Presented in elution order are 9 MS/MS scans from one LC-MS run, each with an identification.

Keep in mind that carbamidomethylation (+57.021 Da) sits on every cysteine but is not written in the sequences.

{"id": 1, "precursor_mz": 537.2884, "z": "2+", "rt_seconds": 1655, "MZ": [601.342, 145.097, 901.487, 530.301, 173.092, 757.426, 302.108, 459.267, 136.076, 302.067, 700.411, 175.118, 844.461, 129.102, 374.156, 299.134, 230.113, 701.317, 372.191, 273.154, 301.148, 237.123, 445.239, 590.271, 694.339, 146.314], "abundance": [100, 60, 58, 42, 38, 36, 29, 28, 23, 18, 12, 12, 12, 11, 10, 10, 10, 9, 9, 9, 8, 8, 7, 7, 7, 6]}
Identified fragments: y1 +R 175.118, y5 459.267, y6 +A 530.301, y7 +A 601.342, y8 +V 700.411, y9 +G 757.426, y10 +S 844.461, y11 +G 901.487, b2 +TA 173.092, b3 +G 230.113, b4-H2O 299.134, a2 145.097, int GSGV 301.148
Peptide call: TAGSGVAAGGAVR (very high)
Cleavages seen: 8 of 12 | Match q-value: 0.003

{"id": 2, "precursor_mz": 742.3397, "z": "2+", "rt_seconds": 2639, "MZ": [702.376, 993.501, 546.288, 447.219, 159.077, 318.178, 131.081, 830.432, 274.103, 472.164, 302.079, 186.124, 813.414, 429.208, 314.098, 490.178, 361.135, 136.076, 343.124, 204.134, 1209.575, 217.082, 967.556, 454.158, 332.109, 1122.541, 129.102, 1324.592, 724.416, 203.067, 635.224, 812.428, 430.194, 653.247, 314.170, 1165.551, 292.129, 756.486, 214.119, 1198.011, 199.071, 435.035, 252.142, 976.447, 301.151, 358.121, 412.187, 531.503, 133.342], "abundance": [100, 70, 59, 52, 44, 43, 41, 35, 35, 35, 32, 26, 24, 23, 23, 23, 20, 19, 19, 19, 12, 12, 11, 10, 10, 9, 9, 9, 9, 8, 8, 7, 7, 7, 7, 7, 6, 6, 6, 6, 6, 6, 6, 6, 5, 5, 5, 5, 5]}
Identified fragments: y2 +GK 204.134, y3 +N 318.178, y4 +E 447.219, y5 +V 546.288, y7 +GV 702.376, y8 +Q 830.432, y9 +Y 993.501, y10 +E 1122.541, y11 +S 1209.575, y12 +D 1324.592, b2 +SA 159.077, b3 +D 274.103, b4 +S 361.135, b5 +E 490.178, b6 +Y 653.247, y1-H2O 129.102, y2-H2O 186.124, y3-NH3 301.151, y4-H2O 429.208, y4-NH3 430.194, y8-H2O 812.428, y8-NH3 813.414, b4-H2O 343.124, b5-H2O 472.164, b6-H2O 635.224, a2 131.081, int SE-H2O 199.071, int DS 203.067, int SE 217.082, int YQ 292.129, int DSE-H2O 314.098, int DSE 332.109, Y immonium 136.076
Peptide call: SADSEYQGVVENGK picked at isotope +1 (very high)
Cleavages seen: 10 of 13 | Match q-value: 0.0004

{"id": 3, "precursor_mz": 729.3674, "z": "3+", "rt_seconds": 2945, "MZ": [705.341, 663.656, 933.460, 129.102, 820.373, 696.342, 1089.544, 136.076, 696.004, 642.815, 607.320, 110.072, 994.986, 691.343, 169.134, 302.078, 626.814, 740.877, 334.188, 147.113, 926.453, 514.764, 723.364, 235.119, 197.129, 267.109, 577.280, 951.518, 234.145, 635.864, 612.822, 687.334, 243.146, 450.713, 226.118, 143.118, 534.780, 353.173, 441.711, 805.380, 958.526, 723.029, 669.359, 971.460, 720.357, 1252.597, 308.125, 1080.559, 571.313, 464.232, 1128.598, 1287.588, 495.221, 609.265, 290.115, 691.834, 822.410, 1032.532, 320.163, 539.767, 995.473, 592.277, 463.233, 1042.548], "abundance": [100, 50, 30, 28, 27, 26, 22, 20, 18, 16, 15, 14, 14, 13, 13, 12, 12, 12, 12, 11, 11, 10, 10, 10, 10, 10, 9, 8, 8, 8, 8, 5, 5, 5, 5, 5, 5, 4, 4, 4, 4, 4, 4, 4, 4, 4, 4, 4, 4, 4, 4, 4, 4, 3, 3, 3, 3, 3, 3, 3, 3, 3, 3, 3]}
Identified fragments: y1 +K 147.113, y2 +S 234.145, y4 +ET 464.232, y7 +PGS 705.341, y7^2+ 353.173, y8 +D 820.373, y9 +I 933.460, y10 +V 1032.532, y11 +G 1089.544, y12 +Y 1252.597, y17^2+ 926.453, y18^2+ +H 994.986, y18^3+ 663.656, y19^3+ +P 696.004, b2 +VP 197.129, b3 +H 334.188, b4 +E 463.233, b5 +E 592.277, b6 +V 691.343, b7 +N 805.380, b10^2+ +KYG 577.280, b11^2+ +V 626.814, b13^2+ +ID 740.877, y1-H2O 129.102, y7-H2O 687.334, b9-H2O^2+ 539.767, a2 169.134, precursor-H2O^3+ 723.029, precursor-NH3^3+ 723.364, int PH 235.119, int NK 243.146, int HE 267.109, int YGV 320.163, int HEEV 495.221, H immonium 110.072, Y immonium 136.076, y19^3+ 13C 696.342
Peptide call: VPHEEVNKYGVIDPGSETSK picked at isotope +1 (very high)
Cleavages seen: 16 of 19 | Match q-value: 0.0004

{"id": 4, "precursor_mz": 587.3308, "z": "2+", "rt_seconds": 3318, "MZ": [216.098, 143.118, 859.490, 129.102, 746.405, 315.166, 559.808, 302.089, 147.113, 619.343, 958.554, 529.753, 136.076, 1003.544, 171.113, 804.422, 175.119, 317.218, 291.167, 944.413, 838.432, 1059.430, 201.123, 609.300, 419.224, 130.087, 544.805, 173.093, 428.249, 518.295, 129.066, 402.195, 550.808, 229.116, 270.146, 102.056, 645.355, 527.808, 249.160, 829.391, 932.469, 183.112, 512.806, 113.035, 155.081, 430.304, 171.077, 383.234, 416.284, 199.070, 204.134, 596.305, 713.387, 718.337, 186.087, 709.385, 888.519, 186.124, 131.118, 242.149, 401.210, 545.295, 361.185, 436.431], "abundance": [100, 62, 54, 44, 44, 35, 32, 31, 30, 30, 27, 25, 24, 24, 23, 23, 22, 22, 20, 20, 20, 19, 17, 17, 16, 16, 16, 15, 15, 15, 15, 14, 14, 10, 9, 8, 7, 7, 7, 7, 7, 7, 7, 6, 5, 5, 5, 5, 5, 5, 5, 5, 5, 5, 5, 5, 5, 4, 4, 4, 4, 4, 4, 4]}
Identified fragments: y1 +K 147.113, y3 +AV 317.218, y4 +V 416.284, y6 +ND 645.355, y7 +T 746.405, y8 +L 859.490, y9 +V 958.554, b2 +TN 216.098, b3 +V 315.166, b4 +L 428.249, y1-H2O 129.102, y1-NH3 130.087, b2-NH3 199.070
Peptide call: TNVLTNDVAVK (high)
Cleavages seen: 7 of 10 | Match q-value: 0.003

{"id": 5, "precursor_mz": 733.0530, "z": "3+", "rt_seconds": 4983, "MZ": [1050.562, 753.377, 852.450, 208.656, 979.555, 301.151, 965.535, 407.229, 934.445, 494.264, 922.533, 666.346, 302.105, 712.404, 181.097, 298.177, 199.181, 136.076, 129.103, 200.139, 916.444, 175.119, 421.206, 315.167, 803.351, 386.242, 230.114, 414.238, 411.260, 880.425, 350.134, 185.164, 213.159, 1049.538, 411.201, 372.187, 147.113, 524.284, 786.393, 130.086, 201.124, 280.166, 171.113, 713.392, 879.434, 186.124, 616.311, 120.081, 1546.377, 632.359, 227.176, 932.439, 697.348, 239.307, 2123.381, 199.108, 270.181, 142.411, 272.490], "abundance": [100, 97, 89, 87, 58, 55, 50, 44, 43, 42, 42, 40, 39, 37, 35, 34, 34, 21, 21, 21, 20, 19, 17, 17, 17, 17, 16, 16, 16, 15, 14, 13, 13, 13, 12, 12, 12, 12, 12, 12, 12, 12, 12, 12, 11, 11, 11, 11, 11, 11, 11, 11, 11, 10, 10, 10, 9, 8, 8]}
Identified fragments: y1 +K 147.113, y3 +PY 407.229, y4 +S 494.264, y6 +TA 666.346, y7 +S 753.377, y8 +V 852.450, y9 +I 965.535, b3 +EKY 421.206, b8 934.445, b11^2+ +PTV 616.311, y1-H2O 129.103, y1-NH3 130.086, y10-NH3^2+ 524.284, b7-H2O 803.351, b8-H2O 916.444, b13-H2O^2+ 713.392, int PTV-H2O 280.166, int PTV 298.177, int IPTV 411.260, Y immonium 136.076
Peptide call: EKYPDSTIPTVIVSTASPYK picked at isotope +1 (high)
Cleavages seen: 9 of 19 | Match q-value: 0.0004

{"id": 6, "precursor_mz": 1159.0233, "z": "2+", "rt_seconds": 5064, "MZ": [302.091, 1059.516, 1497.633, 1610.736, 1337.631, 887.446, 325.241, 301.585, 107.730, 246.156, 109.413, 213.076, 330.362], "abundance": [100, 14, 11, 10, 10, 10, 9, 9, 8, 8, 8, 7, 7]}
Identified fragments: y2 +AR 246.156, y11 1059.516, y14 +CYD 1497.633, y15 +L 1610.736
Peptide call: TTN(deam)ELFLCYDGDSAGQNAIAR (high); TTNELFLCYDGDSAGQNAIAR picked at isotope +1 (very low)
The 1 Da shift has two readings: isotope or deamidation.
Cleavages seen: 4 of 20

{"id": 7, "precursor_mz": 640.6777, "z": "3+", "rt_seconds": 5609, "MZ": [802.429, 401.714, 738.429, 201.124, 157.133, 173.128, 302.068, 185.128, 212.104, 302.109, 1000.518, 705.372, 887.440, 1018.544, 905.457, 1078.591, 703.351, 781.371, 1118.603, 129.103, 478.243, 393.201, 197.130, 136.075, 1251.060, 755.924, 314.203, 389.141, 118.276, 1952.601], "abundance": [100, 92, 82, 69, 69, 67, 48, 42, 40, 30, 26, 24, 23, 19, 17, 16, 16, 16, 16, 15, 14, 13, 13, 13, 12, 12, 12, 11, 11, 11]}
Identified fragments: y4 478.243, y6 +NL 705.372, y7 +P 802.429, y7^2+ 401.714, b2 +IA 185.128, b6 703.351, b8 +TT 905.457, b9 +L 1018.544, y7-CH4SO 738.429, y7-NH3^2+ 393.201, b8-H2O 887.440, b9-H2O 1000.518, a2 157.133, int VP 197.130, int PN 212.104, Y immonium 136.075
Peptide call: IAAYHFTTLVPNLGM(ox)VR picked at isotope +1 (high)
Cleavages seen: 7 of 16 | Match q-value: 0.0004

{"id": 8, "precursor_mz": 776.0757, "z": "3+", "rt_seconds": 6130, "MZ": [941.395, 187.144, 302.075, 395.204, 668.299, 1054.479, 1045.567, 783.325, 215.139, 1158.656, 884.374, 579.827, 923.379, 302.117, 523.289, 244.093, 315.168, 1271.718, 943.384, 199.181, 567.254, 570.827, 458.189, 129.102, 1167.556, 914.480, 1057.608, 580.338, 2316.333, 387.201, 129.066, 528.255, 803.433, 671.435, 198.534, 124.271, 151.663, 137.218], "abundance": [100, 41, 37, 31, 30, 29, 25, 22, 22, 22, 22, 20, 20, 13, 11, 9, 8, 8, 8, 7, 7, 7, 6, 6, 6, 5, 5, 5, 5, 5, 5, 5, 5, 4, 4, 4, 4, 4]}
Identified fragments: y3 +YGR 395.204, y5 +GD 567.254, y6 +T 668.299, y7 +D 783.325, y8 +T 884.374, y9 +G 941.395, y10 +L 1054.479, y11 +L 1167.556, b2 +TI 215.139, b10 1045.567, b10^2+ 523.289, b11 +L 1158.656, b11^2+ 579.827, y9-H2O 923.379, b9-H2O 914.480, b11-H2O^2+ 570.827, a2 187.144, int ISN 315.168, int SNGK 387.201
Peptide call: TISNGKPFSILLLGTDTGDYGR picked at isotope +1 (high)
Cleavages seen: 10 of 21 | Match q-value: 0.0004

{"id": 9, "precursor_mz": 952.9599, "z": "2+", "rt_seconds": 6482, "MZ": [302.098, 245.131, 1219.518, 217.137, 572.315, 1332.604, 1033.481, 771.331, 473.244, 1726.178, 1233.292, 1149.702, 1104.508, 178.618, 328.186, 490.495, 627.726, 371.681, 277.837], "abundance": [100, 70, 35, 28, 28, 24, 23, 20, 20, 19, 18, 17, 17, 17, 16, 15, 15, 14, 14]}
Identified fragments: y6 771.331, y9 +AYV 1104.508, y10 +D 1219.518, y11 +I 1332.604, b2 +ML 245.131, b4 +LD 473.244, b5 +V 572.315, a2 217.137, int LDV 328.186
Peptide call: MLLDVIDAYVHNDEEK picked at isotope +1 (high)
Cleavages seen: 6 of 15 | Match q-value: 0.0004

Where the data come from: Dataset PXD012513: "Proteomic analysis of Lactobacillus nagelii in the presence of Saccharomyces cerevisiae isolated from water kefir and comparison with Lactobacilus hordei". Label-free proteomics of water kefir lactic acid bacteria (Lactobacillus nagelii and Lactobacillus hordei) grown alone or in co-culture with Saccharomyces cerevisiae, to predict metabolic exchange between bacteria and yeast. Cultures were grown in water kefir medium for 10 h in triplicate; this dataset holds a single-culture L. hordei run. Conditions of this sample: organism: Liquorilactobacillus hordei; strain: TMW 1.1822; material: whole culture cells; treatment: none (single culture); time: 10 hour; medium: water kefir medium. Protease: trypsin. Spectra were recorded on Q Exactive HF using HCD fragmentation.